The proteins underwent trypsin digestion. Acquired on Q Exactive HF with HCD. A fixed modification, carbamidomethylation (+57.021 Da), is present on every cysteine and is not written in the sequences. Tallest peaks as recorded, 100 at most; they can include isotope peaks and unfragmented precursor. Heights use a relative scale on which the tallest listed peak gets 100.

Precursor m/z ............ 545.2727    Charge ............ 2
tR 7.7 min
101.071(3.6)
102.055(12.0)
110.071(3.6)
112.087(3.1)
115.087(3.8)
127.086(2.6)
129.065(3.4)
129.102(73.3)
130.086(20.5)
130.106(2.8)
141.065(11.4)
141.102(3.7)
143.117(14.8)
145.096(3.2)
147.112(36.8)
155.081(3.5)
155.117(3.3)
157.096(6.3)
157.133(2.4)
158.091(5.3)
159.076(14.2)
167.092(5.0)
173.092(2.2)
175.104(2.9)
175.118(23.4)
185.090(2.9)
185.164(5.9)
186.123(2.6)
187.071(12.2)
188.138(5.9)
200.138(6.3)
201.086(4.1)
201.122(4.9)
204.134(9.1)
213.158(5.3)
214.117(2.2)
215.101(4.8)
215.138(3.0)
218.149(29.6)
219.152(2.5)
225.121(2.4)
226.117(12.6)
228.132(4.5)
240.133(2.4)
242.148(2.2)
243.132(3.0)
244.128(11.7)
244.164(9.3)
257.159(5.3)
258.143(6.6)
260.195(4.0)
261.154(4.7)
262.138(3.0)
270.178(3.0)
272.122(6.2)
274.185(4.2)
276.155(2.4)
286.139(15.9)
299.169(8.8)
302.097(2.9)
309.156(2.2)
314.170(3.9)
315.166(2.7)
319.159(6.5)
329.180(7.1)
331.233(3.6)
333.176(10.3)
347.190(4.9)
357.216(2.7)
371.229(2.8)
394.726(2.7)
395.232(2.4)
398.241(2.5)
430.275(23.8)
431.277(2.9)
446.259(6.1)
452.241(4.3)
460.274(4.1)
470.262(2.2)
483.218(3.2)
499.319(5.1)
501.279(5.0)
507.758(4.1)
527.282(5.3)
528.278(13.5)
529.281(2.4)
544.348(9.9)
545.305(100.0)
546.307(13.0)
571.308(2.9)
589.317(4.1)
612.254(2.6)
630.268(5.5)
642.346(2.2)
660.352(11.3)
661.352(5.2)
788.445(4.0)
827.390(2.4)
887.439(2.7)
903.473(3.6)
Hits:
#1 GEDKAEIEAK (confidence 0.99)
Chemical formula: C45H76N12O19; Calculated mass: 1088.5350 Da; Precursor error: -3.8 ppm; Intensity explained: 38%; Bonds covered: 8 of 9; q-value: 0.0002; Measured neutral mass: 1088.531 Da
Peak assignments:
102.055 → imm(E)
129.102 → y1-H2O
130.086 → y1-NH3
130.106 → y1-H2O 13C
147.112 → y1
159.076 → a2
187.071 → b2
200.138 → y2-H2O
201.122 → y2-NH3
218.149 → y2
219.152 → y2 13C
302.097 → b3
314.170 → internal-AEI
315.166 → internal-DKA
329.180 → y3-H2O
347.190 → y3
394.726 → y7^2+
452.241 → y8^2+
460.274 → y4
483.218 → b5-H2O
507.758 → y9-H2O^2+
571.308 → y5-H2O
589.317 → y5
612.254 → b6-H2O
630.268 → b6
642.346 → y6-H2O
660.352 → y6
661.352 → y6 13C
788.445 → y7
903.473 → y8